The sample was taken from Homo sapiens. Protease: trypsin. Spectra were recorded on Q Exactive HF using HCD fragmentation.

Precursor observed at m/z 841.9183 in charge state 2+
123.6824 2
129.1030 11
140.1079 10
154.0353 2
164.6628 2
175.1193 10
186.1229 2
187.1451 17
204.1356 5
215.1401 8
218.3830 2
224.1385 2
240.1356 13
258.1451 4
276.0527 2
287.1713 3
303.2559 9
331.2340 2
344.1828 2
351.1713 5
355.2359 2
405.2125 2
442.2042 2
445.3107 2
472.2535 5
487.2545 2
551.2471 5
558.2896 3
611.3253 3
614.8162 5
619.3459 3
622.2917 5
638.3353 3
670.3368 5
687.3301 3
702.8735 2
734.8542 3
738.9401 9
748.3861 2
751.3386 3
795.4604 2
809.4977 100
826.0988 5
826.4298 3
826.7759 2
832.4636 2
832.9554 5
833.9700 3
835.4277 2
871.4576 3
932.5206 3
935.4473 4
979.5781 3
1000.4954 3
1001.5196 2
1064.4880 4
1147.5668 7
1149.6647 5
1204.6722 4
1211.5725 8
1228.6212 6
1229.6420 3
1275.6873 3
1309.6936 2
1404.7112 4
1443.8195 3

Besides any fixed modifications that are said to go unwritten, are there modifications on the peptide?
Yes. Modification entry: propionylation on K7 and oxidation on M12.

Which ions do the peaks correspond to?
204.1356 -> y2 +GK, 351.1713 -> y3 +M[Oxidation], 551.2471 -> y5 +AE, 622.2917 -> y6 +A, 751.3386 -> y7 +E, 935.4473 -> y8 +K[Propionyl], 1064.4880 -> y9 +E, 1211.5725 -> y10 +F, 670.3368 -> y11(2+) +K, 734.8542 -> y12(2+) +E, 215.1401 -> b2 +TI, 344.1828 -> b3 +E, 619.3459 -> b5 +KF, 748.3861 -> b6 +E, 932.5206 -> b7 +K[Propionyl], 129.1030 -> y1-18, 186.1229 -> y2-18, 287.1713 -> y3-64, 487.2545 -> y5-64, 687.3301 -> y7-64, 871.4576 -> y8-64, 1000.4954 -> y9-64, 1147.5668 -> y10-64, 638.3353 -> y11-64(2+), 1404.7112 -> y12-64, 558.2896 -> b9-17(2+), 187.1451 -> a2, 405.2125 -> EKF internal

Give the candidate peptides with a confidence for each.
TIEKFEK[Propionyl]EAAEM[Oxidation]GK [very likely]

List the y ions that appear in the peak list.
y2, y3, y5, y6, y7, y8, y9, y10, y11 and y12.

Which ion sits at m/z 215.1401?
m/z 215.1401 is identified as b2, representing the first 2 residues (TI), charge 1+.

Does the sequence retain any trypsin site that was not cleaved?
1 in total, after K4.

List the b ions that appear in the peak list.
b2, b3, b5, b6 and b7.